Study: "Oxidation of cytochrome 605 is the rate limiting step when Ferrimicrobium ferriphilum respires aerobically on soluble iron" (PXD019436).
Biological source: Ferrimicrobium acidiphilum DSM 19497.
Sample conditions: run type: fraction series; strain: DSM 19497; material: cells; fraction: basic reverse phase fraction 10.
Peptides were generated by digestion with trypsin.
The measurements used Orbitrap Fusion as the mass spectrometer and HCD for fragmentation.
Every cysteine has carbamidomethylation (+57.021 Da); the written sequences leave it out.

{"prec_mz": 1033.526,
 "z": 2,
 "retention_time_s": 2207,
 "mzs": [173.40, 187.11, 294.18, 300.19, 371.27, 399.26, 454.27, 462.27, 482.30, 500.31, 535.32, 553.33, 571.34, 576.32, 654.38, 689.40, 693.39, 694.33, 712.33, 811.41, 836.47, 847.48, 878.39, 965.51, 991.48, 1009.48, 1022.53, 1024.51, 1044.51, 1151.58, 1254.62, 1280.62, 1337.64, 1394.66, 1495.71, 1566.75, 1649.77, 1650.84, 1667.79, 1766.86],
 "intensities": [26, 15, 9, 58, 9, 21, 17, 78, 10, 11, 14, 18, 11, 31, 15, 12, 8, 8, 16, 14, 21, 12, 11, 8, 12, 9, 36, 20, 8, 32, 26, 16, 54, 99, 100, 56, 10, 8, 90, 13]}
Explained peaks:
* 1495.71 = y14
* 1394.66 = y13
* 1667.79 = y16
* 462.27 = y4
* 300.19 = b3
* 1566.75 = y15
* 1337.64 = y12
* 1022.53 = y9
* 1151.58 = y10
* 576.32 = y5
* 836.47 = y7
* 399.26 = b4
* 1024.51 = precursor-H2O++
* 553.33 = b6-H2O
* 1280.62 = y11
* 654.38 = b7-H2O
* 187.11 = b2
* 1766.86 = y17
* 689.40 = y6
* 500.31 = b5
* 571.34 = b6
* 482.30 = b5-H2O
* 1649.77 = y16-H2O
* 294.18 = y2
* 371.27 = a4
* 965.51 = y8
Putative peptide: SVLVTATGGEEGEFLNPAFK [99%]
Mods: none | Explained intensity: 82% | Taxon: Ferrimicrobium acidiphilum | Precursor neutral mass: 2065.037 Da